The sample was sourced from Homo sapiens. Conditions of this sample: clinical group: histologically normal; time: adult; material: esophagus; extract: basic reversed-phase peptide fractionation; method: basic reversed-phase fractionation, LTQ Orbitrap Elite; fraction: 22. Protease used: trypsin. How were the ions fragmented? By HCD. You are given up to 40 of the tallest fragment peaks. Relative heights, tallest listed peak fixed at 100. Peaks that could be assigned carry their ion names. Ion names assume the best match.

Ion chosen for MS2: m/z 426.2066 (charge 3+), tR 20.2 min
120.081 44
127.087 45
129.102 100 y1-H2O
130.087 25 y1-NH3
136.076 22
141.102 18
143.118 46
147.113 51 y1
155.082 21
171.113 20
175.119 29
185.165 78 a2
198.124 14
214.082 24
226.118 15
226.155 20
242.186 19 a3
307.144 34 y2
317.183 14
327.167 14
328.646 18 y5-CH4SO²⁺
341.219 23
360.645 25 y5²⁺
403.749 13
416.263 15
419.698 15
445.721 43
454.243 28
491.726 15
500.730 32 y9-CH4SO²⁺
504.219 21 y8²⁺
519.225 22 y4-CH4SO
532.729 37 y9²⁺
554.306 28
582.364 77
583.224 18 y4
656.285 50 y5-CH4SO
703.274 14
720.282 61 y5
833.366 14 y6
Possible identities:
1. VLGSSIHM(ox)EC(cam)K - almost certain
PTMs: oxidation on M8 and carbamidomethylation on C10
Formula: C52H89N15O18S2
Monoisotopic mass: 1275.5951 Da
Error: +2.2 ppm
Explained intensity: 50%
Species: Homo sapiens
Measured neutral mass: 1275.598 Da
Residues the ladder does not order: V1-L2, M8-E9